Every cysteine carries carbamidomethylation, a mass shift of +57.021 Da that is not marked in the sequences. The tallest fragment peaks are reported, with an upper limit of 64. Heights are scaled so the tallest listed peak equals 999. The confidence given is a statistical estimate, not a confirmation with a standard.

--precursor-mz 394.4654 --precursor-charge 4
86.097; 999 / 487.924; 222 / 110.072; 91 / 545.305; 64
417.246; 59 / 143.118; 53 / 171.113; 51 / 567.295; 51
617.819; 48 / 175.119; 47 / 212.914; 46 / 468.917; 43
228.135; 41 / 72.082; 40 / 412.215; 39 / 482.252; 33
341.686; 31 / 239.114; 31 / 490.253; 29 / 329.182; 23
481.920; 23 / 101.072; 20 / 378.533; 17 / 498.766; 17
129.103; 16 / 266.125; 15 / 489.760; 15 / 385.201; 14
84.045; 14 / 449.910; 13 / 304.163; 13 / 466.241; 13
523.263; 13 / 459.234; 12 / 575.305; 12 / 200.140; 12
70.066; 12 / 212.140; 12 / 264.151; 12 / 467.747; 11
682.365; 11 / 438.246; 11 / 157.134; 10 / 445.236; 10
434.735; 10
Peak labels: [(175.119, "y1+"), (304.163, "y2+"), (417.246, "y3+"), (545.305, "y4+"), (682.365, "y5+"), (341.686, "y5++"), (385.201, "y6++"), (434.735, "y7++"), (498.766, "y8++"), (567.295, "y9++"), (378.533, "y9+++"), (617.819, "y10++"), (412.215, "y10+++"), (449.910, "y11+++"), (468.917, "y12+++"), (487.924, "y13+++"), (171.113, "b2+"), (228.135, "b3+"), (264.151, "y4-H2O++"), (489.760, "y8-H2O++"), (490.253, "y8-NH3++"), (143.118, "a2+"), (200.140, "a3+"), (239.114, "int. TH"), (266.125, "int. HQ"), (329.182, "int. GGLT"), (466.241, "int. THQV"), (72.082, "V immonium"), (84.045, "E-H2O immonium"), (86.097, "L/I immonium"), (101.072, "Q immonium"), (110.072, "H immonium")]
Best candidate: LGGLTHQVSHQLER, 99%
Modified residues: none | Calculated mass: 1573.8325 Da | Share of listed intensity explained: 91% | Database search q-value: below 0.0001 | Protein: Argonaute (CNAG_04609, J9VW13) | Organism: Cryptococcus neoformans

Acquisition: Derived from Cryptococcus neoformans VNI. Sample details: strain: clinical isolate 2807 (VNI); material: cytoplasmic protein extract of yeast cells; medium: minimal medium. Digestion protease: trypsin. Analysis was carried out on Q Exactive HF.